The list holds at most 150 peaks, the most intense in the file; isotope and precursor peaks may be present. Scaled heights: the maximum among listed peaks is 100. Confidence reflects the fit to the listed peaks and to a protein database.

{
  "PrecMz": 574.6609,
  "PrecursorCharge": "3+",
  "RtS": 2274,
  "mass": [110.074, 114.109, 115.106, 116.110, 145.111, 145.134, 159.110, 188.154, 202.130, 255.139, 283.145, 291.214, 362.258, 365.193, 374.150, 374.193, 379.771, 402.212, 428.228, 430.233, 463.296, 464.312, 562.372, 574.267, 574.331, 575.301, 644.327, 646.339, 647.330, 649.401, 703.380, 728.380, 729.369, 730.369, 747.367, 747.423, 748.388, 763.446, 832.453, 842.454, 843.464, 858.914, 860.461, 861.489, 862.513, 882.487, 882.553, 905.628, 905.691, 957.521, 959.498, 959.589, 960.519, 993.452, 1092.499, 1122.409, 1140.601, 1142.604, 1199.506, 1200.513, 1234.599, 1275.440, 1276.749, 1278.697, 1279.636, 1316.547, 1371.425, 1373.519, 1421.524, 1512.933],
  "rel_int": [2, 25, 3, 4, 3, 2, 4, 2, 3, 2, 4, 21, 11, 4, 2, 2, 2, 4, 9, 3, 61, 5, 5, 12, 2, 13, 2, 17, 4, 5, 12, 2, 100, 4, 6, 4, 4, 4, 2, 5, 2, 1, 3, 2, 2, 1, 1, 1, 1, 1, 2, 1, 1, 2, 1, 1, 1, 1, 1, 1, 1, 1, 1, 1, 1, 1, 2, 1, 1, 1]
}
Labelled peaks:
291.21	y1
362.26	y2
463.30	y3
562.37	y4
649.40	y5
763.45	y6
862.51	y7
202.13	b1
428.23	b3
646.34	b5
747.37	b6
860.46	b7
1276.75	y11-H2O
703.38	y12-H2O^2
729.37	b6-H2O
842.45	b7-H2O
1142.60	b10-H2O
861.49	precursor^2
145.11	cleaved tag
114.11	reporter ion
115.11	reporter ion
116.11	reporter ion
730.37	b6-H2O iso1
843.46	b7-H2O iso1
Match: (+144.10)-GPEFATIVNSVTAK(+144.10)
How sure: 99%
Also possible: none found
Calculated mass: 1720.9603 Da; Precursor error: +0.3 ppm; Share of listed intensity explained: 75%; Bond coverage: 11 of 13; Protein: Triosephosphate isomerase (COLO4_17255, A0A1R3JDK2); Position in protein: 290-303; Taxon: Corchorus olitorius; Measured neutral mass: 1720.961 Da; Order not fixed by the main ion series: P2-E3, F4-A5

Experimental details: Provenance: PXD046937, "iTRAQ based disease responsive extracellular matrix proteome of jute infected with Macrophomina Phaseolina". Sample origin: Corchorus olitorius. Conditions of this sample: run type: fraction series; material: seedling extracellular matrix; extract: CaCl2-extracted cell wall proteins; itraq mix: uninfected control (114), Macrophomina phaseolina infected 24 h (115), 48 h (116), 96 h (117); fraction: SCX fraction 2. Digestion: trypsin. MS/MS acquired on TripleTOF 6600.